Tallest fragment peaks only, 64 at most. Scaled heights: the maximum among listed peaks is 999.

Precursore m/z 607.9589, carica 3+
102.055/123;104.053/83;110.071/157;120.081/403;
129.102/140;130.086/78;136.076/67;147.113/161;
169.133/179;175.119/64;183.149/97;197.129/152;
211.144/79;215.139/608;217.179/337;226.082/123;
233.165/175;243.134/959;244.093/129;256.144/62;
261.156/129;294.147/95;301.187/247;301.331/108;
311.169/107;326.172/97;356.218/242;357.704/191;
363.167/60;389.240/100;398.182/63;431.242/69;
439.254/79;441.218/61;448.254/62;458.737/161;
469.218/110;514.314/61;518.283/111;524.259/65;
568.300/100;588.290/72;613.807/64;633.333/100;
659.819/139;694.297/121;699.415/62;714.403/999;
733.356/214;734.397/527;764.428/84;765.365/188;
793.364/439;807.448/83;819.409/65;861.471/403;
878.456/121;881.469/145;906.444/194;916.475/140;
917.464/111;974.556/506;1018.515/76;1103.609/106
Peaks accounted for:
m/z 175.119: y1
m/z 524.259: y3
m/z 734.397: y5
m/z 881.469: y6
m/z 1018.515: y7
m/z 659.819: y10^2
m/z 733.356: y11^2
m/z 244.093: b2
m/z 226.082: b2-H2O
m/z 102.055: a1
m/z 110.071: immonium H
m/z 120.081: immonium F
m/z 136.076: immonium Y
Candidate: ENIFNADHFPLWYR
Certainty: confident
Elemental formula: C87H116N22O22
Calculated monoisotopic mass: 1820.8635 Da
Intensity explained: 19%
Source protein: Voltage-dependent calcium channel subunit alpha-2/delta-3 (Cacna2d3, Q9Z1L5)
Location: 758-771
Taxon: Mus musculus
Observed mass: 1820.855 Da
Order taken from the database: E1-N2, N5-D7, P10-L11, W12-Y13

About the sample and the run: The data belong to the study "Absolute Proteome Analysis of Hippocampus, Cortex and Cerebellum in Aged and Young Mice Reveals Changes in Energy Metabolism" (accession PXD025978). Taxon: Mus musculus. The proteins were cleaved with trypsin. Precursors were fragmented using HCD; instrument: Q Exactive HF.